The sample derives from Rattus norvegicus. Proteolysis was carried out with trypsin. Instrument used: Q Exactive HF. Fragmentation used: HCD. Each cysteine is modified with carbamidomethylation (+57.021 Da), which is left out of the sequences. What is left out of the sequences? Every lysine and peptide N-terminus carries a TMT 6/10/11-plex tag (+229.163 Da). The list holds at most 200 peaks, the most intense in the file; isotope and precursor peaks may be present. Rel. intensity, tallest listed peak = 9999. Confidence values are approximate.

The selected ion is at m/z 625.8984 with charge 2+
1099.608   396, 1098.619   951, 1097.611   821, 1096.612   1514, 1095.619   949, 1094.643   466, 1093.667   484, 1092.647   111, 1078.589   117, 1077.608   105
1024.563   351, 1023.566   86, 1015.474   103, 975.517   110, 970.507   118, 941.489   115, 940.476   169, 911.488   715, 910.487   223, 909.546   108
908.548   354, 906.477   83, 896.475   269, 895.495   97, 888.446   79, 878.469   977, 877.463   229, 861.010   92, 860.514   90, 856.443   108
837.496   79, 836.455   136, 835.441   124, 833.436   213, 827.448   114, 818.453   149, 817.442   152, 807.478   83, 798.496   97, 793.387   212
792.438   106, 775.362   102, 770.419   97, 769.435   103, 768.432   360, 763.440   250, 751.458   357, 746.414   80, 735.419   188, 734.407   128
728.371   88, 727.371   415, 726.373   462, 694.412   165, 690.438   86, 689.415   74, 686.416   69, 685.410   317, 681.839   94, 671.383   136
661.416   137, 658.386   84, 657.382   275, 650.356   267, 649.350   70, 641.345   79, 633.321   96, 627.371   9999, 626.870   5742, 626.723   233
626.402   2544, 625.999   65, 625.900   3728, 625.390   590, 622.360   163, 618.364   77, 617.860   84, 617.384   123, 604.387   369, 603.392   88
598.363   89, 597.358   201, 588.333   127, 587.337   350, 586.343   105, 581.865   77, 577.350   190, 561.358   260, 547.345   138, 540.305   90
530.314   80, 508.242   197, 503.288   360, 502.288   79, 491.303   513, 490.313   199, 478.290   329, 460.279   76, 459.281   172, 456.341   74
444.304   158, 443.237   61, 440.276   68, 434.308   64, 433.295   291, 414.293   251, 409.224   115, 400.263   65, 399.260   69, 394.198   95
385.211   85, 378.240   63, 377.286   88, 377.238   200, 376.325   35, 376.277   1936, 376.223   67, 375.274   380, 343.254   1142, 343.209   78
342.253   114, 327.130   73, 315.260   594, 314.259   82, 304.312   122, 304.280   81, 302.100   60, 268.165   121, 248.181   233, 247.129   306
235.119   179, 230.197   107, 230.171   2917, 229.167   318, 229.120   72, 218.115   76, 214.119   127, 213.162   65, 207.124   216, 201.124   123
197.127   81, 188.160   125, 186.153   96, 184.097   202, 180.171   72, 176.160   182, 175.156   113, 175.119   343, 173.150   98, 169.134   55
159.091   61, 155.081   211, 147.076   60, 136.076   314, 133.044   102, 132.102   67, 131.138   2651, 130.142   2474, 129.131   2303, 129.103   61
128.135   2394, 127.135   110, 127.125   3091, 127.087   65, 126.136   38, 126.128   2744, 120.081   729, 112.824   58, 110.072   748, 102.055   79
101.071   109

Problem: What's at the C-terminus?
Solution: Lysine (K)

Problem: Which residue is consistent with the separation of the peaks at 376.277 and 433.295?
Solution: The residue matching the gap of 57.018 is glycine (G), residue mass 57.021.

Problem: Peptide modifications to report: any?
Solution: Modifications to report: none.

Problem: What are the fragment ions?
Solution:
376.277	y(1) +K
433.295	y(2) +G
490.313	y(3) +G
577.350	y(4) +S
690.438	y(5) +L
837.496	y(6) +F
908.548	y(7) +A
343.254	b(1) +L
414.293	b(2) +A
561.358	b(3) +F
315.260	a(1)
617.384	p-NH3²⁺
625.900	p²⁺
120.081	immonium F
230.171	intact tag
126.128	tag reporter
126.136	tag reporter
127.125	tag reporter
127.135	tag reporter
128.135	tag reporter
129.131	tag reporter
130.142	tag reporter
131.138	tag reporter
626.402	p²⁺ iso1
909.546	y(7) iso1

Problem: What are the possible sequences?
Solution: LAFLSGGK, good, 90%; or LTLFGNK, speculative, 5%
The evidence is split between these peptides.
Another precursor seems to contribute: DIQVIVNVPPTVQAR (3+, m/z 626.71): y(1) 175.119, b(3) 586.343, y(6) 671.383, b(4) 685.410, y(7) 768.432, b(5) 798.496